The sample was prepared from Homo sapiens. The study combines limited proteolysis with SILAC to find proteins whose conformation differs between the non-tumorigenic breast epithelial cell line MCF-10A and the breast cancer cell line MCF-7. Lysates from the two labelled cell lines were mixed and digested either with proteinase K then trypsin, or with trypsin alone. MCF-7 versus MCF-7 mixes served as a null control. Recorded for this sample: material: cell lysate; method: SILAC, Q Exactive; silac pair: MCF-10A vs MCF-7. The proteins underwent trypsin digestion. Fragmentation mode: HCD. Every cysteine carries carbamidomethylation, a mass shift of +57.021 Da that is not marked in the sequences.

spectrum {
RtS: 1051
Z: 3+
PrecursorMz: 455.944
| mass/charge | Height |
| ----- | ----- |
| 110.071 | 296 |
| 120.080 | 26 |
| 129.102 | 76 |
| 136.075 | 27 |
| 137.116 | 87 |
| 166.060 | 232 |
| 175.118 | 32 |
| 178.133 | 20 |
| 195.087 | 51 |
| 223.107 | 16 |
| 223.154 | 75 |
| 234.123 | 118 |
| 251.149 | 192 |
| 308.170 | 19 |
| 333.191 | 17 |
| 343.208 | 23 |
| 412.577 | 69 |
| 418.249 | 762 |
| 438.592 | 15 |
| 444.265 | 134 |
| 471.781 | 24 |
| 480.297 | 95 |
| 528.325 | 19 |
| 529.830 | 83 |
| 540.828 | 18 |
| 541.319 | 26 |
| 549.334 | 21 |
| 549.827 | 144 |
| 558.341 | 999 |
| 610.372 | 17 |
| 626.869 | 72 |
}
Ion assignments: 110.071 imm H, 120.080 imm F, 175.118 y1+, 195.087 HG internal, 223.154 a2+, 251.149 b2+, 308.170 b3+, 333.191 GFK internal, 343.208 y3+, 418.249 y11+++, 471.781 y8-NH3++, 480.297 y8++, 529.830 y9++, 549.827 y10-NH3++, 558.341 y10++, 610.372 y5-NH3+, 626.869 y11++
Best hit: IHGVGFKKRAPR - 0.99
Calculated monoisotopic mass: 1364.8153 Da | Share of listed intensity explained: 77% | Source protein: Large ribosomal subunit protein eL31 (RPL31, P62899) | Location: 33-44 | Neutral mass: 1364.810 Da